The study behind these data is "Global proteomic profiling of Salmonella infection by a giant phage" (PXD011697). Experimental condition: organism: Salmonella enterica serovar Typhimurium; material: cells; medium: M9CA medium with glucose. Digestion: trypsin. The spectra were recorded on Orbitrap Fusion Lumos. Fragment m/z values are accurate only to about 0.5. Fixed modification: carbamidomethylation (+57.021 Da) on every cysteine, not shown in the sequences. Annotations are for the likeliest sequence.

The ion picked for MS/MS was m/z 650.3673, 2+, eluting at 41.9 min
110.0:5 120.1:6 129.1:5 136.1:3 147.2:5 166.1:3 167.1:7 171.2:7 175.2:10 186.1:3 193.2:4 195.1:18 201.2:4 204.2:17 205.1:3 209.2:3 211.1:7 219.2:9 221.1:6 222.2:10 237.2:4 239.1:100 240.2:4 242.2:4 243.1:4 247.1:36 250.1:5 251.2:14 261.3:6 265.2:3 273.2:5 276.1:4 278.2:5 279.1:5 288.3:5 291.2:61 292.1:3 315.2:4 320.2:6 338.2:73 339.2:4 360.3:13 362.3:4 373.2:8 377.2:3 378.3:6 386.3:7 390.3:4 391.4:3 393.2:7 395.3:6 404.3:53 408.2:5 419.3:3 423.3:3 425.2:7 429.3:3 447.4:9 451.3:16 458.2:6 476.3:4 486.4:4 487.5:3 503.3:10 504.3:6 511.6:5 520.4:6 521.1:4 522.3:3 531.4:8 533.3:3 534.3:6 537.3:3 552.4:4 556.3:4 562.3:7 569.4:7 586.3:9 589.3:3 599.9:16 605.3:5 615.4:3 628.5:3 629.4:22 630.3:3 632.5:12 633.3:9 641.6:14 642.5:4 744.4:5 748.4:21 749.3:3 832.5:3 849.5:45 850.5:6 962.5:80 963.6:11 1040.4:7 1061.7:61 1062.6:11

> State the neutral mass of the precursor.
That works out to 1298.720 Da: (m/z − 1.00728) × 2.

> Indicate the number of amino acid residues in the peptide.
Residues: 11.

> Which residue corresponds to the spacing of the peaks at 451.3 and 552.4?
A residue mass of 101.0, that of threonine (T), matches the observed gap of 101.1.

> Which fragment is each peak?
110.0 is immonium H | 175.2 is y1 | 211.1 is a2 | 221.1 is b2-H2O | 239.1 is b2 | 288.3 is y2 | 320.2 is b3-H2O | 338.2 is b3 | 423.3 is a4 | 451.3 is b4 | 531.4 is y9^2 | 534.3 is b5-H2O | 552.4 is b5 | 562.3 is y4 | 599.9 is y10^2 | 641.6 is precursor-H2O^2 | 748.4 is y6 | 749.3 is y6 13C | 832.5 is y7-NH3 | 849.5 is y7 | 850.5 is y7 13C | 962.5 is y8 | 963.6 is y8 13C | 1061.7 is y9 | 1062.6 is y9 13C

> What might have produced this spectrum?
THVLTVSHHLR (prob. 99%)